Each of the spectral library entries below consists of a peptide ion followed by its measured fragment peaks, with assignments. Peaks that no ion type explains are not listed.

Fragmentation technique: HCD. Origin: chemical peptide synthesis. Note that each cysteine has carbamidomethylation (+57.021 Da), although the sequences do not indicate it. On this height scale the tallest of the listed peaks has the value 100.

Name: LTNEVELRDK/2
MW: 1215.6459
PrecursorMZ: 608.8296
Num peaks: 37
129.102 9 y1-H2O
130.086 4 y1-NH3
147.113 19 y1
187.143 17 a2
215.139 21 b2
226.082 3 int(NE-H2O)
244.093 4 int(NE)
262.139 11 y2
311.172 6 b3-H2O
329.181 5 b3
345.140 3 int(TNE)
418.243 10 y3
430.227 5 a4
440.216 3 b4-H2O
441.200 3 b4-NH3
458.224 23 b4
493.252 4 y8-NH3++
501.764 82 y8++
529.297 4 a5
531.326 25 y4
535.774 3 b9++
539.281 3 b5-H2O
543.282 3 y9-H2O++
543.771 4 y9-NH3++
552.290 51 y9++
557.296 13 b5
599.829 100 precursor-H2O++
660.366 43 y5
686.337 9 b6
759.434 40 y6
799.427 5 b7
888.479 16 y7
955.519 9 b8
985.502 5 y8-NH3
1002.516 37 y8
1070.547 28 b9
1103.572 4 y9
ID confidence: firm

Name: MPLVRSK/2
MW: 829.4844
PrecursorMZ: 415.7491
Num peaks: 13
129.102 4 y1-H2O
147.112 1 y1
201.106 6 a2
229.101 6 b2
301.703 6 y5++
341.224 2 y6-H2O++
342.184 5 b3
350.229 100 y6++
390.249 3 y3
406.745 11 precursor-H2O++
489.314 10 y4
602.398 26 y5
699.451 56 y6
ID confidence: firm